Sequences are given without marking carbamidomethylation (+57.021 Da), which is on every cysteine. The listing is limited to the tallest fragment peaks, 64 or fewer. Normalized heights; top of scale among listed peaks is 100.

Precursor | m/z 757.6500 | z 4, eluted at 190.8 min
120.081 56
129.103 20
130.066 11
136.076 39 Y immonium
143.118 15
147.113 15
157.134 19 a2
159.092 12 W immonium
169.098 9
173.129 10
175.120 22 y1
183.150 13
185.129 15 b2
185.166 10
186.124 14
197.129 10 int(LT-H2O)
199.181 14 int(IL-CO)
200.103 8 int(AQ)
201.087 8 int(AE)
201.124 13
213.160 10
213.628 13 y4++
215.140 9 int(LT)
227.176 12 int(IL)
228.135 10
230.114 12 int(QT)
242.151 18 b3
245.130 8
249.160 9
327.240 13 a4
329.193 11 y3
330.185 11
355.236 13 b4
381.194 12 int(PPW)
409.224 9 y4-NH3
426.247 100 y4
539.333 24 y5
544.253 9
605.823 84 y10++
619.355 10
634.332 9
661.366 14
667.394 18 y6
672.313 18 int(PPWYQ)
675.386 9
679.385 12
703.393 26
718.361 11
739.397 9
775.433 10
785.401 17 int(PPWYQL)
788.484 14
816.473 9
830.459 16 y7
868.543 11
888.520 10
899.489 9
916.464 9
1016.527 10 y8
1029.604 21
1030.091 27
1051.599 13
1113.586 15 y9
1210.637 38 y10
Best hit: ALGILTYLGQSAAEAQTQPPWYQLPPGR selected as M+1
Probability correct: 90%
Next best: none
Modified residues: none
Formula: C139H212N36O40
Calculated mass: 3025.5662 Da
Share of listed intensity explained: 56%
Species: Homo sapiens
Precursor neutral mass: 3026.571 Da (M+1 peak)
Stretches of unproven order: A1-L2, L5-Q18, P26-G27

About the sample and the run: Organism: Homo sapiens. Conditions of this sample: run type: fraction series; strain: HEK293; material: cells; dose: 250 µg peptide; fraction: 05. Digested with trypsin. Peptide fragmentation: HCD.